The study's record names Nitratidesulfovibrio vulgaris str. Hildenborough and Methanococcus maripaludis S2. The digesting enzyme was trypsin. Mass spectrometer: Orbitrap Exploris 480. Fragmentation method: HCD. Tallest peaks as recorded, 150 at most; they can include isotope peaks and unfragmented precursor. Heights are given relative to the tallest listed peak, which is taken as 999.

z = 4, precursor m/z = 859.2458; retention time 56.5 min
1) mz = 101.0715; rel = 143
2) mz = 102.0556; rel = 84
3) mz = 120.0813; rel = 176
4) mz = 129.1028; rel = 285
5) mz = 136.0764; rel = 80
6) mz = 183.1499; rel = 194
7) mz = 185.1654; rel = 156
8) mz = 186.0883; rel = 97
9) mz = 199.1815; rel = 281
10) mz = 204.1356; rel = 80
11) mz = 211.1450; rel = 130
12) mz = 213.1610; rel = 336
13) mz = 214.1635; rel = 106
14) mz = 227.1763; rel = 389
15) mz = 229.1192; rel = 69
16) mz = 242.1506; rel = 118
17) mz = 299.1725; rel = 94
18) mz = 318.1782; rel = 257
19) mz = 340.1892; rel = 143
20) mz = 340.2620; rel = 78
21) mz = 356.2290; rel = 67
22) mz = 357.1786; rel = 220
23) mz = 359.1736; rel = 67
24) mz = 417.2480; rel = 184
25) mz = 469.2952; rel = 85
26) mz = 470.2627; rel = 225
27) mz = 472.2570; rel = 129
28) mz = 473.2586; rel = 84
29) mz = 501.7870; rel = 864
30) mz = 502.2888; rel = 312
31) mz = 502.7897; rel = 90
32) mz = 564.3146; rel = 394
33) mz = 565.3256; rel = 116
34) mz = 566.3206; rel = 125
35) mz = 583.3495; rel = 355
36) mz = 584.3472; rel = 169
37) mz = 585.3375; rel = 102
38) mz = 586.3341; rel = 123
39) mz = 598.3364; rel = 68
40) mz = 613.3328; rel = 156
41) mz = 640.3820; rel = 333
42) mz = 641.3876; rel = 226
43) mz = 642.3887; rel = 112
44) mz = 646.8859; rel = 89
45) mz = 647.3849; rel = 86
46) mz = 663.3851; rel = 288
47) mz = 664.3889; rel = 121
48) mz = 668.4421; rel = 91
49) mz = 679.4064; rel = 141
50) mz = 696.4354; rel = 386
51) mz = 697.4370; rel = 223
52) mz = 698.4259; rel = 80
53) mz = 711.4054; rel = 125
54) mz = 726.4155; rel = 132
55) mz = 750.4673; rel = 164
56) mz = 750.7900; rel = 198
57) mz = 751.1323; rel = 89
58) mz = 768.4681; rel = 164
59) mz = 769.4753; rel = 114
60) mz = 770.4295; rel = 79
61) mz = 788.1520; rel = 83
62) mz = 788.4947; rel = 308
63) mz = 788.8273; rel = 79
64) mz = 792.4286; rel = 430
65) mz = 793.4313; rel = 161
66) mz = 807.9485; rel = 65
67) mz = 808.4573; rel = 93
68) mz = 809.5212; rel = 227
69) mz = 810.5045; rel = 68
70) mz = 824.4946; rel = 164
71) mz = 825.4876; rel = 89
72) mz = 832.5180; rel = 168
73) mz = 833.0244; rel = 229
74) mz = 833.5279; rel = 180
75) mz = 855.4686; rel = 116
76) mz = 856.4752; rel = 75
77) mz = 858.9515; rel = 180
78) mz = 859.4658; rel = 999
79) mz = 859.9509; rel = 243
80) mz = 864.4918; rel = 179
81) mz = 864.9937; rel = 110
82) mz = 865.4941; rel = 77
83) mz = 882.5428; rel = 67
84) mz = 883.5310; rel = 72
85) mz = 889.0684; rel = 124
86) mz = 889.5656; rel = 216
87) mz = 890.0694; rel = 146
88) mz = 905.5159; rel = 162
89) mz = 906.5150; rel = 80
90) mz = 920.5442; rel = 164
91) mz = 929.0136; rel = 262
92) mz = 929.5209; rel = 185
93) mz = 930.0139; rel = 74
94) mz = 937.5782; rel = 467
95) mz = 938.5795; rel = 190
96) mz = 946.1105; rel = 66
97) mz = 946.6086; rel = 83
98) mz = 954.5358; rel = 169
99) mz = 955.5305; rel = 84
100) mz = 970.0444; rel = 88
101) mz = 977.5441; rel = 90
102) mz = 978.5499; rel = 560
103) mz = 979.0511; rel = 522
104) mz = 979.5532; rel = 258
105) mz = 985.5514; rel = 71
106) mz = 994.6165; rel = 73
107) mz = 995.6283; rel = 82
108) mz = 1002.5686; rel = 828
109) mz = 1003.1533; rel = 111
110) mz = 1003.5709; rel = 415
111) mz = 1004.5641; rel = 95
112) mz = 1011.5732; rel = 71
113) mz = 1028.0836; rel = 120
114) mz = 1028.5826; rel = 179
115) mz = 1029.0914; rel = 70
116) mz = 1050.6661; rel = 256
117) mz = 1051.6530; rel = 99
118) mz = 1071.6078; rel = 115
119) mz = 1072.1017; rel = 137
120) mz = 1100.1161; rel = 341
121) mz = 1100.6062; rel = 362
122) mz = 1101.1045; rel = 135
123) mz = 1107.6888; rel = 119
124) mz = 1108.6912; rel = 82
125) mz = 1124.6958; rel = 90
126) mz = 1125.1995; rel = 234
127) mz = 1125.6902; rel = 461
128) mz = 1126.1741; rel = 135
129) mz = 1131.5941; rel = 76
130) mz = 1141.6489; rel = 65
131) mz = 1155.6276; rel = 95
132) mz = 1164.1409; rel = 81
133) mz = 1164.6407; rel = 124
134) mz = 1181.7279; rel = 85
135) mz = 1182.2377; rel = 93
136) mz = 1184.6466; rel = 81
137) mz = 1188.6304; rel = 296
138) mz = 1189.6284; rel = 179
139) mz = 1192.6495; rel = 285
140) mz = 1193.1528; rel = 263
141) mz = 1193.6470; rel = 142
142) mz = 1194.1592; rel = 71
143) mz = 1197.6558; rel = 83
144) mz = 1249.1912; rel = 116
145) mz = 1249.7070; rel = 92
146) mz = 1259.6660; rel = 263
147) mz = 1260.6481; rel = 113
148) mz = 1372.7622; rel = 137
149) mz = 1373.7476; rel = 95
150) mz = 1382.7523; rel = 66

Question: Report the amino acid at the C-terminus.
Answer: Lysine (K).

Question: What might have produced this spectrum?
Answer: LLINELLQLGQGSVVELNKLAGEPLEVFVNGK
Confidence: 99%

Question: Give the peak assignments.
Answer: 101.0715: Imm-Q; 102.0556: Imm-E; 120.0813: Imm-F; 129.1028: y1-H2O; 183.1499: internal-PL-CO; 186.0883: internal-GQ; 199.1815: a2; 204.1356: y2; 211.1450: internal-PL; 227.1763: b2; 229.1192: internal-VE; 242.1506: internal-LQ; 299.1725: internal-QLG; 318.1782: y3; 340.1892: internal-EPL; 340.2620: b3; 356.2290: internal-LNK; 357.1786: internal-INE; 417.2480: y4; 470.2627: internal-LINE; 501.7870: y9++; 502.2888: y9++ iso1; 502.7897: y9++ iso2; 564.3146: y5; 566.3206: b5-NH3; 583.3495: b5; 663.3851: y6; 664.3889: y6 iso1; 668.4421: a6; 679.4064: b6-NH3; 696.4354: b6; 697.4370: b6 iso1; 792.4286: y7; 793.4313: y7 iso1; 807.9485: y15++; 808.4573: y15++ iso1; 809.5212: b7; 864.4918: y16++; 864.9937: y16++ iso1; 865.4941: y16++ iso2; 905.5159: y8; 906.5150: y8 iso1; 920.5442: b8-NH3; 929.0136: y17++; 929.5209: y17++ iso1; 937.5782: b8; 938.5795: b8 iso1; 970.0444: y18-NH3++; 978.5499: y18++; 979.0511: y18++ iso1; 979.5532: y18++ iso2; 985.5514: y9-NH3; 1002.5686: y9; 1003.5709: y9 iso1; 1028.0836: y19++; 1028.5826: y19++ iso1; 1029.0914: y19++ iso2; 1050.6661: b9; 1071.6078: y20++; 1072.1017: y20++ iso1; 1100.1161: y21++; 1107.6888: b10; 1108.6912: b10 iso1; 1155.6276: y22-NH3++; 1164.1409: y22++; 1164.6407: y22++ iso1; 1188.6304: y11; 1189.6284: y11 iso1; 1192.6495: y23++; 1193.1528: y23++ iso1; 1193.6470: y23++ iso2; 1194.1592: y23++ iso3; 1249.1912: y24++; 1259.6660: y12; 1372.7622: y13

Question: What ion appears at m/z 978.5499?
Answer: m/z 978.5499 is assigned as y18++, that is, the last 18 residues (VELNKLAGEPLEVFVNGK), charge 2+.

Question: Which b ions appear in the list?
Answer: b2, b3, b5, b6, b7, b8, b9 and b10.

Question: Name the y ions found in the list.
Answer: y2, y3, y4, y5, y6, y7, y8, y9, y11, y12, y13, y15, y16, y17, y18, y19, y20, y21, y22, y23 and y24.